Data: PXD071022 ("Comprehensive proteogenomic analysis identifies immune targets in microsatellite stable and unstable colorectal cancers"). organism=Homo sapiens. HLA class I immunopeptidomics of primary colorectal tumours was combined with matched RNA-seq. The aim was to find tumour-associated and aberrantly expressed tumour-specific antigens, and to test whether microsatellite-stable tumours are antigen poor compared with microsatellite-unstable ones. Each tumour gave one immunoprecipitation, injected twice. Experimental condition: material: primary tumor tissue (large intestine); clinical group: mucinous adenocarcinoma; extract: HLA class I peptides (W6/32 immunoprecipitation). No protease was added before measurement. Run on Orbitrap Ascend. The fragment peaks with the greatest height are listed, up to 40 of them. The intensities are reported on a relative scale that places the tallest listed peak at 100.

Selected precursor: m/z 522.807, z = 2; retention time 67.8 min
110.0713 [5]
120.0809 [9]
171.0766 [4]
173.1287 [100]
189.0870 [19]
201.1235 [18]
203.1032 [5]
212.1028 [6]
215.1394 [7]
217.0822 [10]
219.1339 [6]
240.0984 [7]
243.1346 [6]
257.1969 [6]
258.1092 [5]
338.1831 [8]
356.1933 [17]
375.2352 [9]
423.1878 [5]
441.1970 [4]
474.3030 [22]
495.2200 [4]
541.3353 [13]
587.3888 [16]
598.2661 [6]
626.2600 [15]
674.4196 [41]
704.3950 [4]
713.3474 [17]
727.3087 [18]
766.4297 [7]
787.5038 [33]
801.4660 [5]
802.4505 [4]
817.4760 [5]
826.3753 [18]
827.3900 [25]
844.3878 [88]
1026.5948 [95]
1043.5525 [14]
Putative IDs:
1. QELSLVRTV (99%)
Modified residues: none | Formula: C45H81N13O15 | Theoretical neutral mass: 1043.5975 Da | Bond coverage: 6 of 8
Annotation: 201.1235: y2-H2O | 219.1339: y2 | 240.0984: b2-H2O | 258.1092: b2 | 375.2352: y3 | 441.1970: b4-NH3 | 474.3030: y4 | 587.3888: y5 | 674.4196: y6 | 787.5038: y7